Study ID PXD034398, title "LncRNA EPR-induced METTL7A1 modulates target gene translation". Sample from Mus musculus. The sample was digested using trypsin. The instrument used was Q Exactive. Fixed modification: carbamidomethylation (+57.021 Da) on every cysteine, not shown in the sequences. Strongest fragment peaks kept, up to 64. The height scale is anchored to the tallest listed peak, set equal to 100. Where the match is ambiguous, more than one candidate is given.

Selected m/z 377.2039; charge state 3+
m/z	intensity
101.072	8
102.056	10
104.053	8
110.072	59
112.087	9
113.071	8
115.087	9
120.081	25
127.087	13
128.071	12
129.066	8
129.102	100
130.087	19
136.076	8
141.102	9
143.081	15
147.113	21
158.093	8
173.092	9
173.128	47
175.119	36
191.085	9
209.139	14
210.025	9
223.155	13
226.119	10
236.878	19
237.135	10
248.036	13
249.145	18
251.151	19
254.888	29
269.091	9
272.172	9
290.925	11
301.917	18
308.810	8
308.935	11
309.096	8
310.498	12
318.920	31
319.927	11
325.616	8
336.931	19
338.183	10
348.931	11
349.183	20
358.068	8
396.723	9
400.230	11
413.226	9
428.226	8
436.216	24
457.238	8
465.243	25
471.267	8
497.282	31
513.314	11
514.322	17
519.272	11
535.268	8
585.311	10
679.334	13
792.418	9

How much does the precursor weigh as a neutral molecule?
The neutral mass is 1128.590 Da, from (m/z − 1.00728) × 3.

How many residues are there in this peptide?
It has 10 residues.

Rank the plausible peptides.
{"SLHLDKSSSR": "99%"}

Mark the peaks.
{"110.07": "imm(H)", "173.13": "a(2)", "175.12": "y(1)", "465.24": "y(8)^2+", "436.22": "y(4)", "349.18": "y(3)", "679.33": "y(6)", "310.50": "y(8)^3+", "338.18": "b(3)", "112.09": "imm(R-NH3)", "792.42": "y(7)", "158.09": "y(1)-NH3"}